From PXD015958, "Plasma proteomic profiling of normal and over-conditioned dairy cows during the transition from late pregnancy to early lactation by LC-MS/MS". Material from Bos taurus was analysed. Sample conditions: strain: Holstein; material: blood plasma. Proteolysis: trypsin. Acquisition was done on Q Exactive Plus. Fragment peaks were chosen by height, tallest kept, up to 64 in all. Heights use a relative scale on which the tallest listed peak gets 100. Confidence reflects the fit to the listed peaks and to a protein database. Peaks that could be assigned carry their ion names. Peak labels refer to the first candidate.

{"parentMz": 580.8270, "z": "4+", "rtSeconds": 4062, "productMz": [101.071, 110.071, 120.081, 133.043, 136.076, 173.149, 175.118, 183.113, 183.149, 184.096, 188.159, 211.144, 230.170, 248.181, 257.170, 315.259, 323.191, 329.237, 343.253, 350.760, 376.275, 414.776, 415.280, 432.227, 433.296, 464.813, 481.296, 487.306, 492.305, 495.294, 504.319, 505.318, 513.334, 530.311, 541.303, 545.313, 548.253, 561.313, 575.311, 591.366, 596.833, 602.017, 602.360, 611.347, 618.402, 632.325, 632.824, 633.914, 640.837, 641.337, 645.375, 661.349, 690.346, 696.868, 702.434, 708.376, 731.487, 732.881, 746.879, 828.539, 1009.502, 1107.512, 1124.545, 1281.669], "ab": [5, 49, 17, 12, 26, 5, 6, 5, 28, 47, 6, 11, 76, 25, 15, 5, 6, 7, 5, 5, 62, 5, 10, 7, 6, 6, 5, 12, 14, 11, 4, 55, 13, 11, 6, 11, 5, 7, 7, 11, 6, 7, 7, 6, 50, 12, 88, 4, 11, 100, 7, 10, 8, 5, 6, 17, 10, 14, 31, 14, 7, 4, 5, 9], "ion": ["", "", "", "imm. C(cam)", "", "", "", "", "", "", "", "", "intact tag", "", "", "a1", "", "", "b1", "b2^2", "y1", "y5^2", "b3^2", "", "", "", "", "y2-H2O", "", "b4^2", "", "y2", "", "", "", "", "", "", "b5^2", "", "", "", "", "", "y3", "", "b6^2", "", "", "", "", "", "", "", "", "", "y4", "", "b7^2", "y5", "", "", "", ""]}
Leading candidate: (tmt)-LK(tmt)EC(cam)C(cam)DK(succ)PLLEK(tmt) [90%]
Mods: a TMT 6/10/11-plex tag on the N-terminus, a TMT 6/10/11-plex tag on K2, carbamidomethylation on C4, carbamidomethylation on C5, succinylation on K7 and a TMT 6/10/11-plex tag on K12 | Precursor mass error: +0.1 ppm | Protein match: Albumin (ALB, P02769) | Organism: Bos taurus | Precursor neutral mass: 2319.279 Da